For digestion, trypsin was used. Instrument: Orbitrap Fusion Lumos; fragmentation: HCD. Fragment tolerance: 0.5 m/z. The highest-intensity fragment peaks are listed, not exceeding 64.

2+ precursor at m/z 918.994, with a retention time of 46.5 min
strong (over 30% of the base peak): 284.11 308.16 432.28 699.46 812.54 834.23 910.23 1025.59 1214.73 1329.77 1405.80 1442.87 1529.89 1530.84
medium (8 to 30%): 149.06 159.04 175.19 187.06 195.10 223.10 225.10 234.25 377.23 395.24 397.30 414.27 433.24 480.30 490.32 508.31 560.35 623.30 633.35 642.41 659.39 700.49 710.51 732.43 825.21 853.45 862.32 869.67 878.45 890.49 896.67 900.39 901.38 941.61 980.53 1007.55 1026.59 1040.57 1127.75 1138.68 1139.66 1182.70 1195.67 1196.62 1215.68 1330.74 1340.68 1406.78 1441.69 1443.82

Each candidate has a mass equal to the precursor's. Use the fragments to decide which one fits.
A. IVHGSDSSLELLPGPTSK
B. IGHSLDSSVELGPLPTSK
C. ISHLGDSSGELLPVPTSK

Answer: B

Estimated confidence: very strong
Peak labels: y4 (432.28), p-H2O^2 (910.23), y16^2 (834.23), b3 (308.16), y7 (699.46), y15 (1529.89), y13 (1329.77), y14 (1442.87), b10 (1025.59), y15 M+1 (1530.84), y12 (1214.73), b14 (1405.80), y8 (812.54), y9 (941.61), b4 (395.24), y6 (642.41), b11 (1138.68), b6 (623.30), b12 (1195.67), y4-H2O (414.27), y13 M+1 (1330.74), y14 M+1 (1443.82), y2 (234.25), y7 M+1 (700.49), y4 M+1 (433.24), y12 M+1 (1215.68), b14 M+1 (1406.78), b9-H2O (878.45), b7 (710.51), b5 (508.31), a5 (480.30), b12 M+1 (1196.62), y11 (1127.75), b4-H2O (377.23), b5-H2O (490.32), b10 M+1 (1026.59), b10-H2O (1007.55), y10 (1040.57), b11 M+1 (1139.66)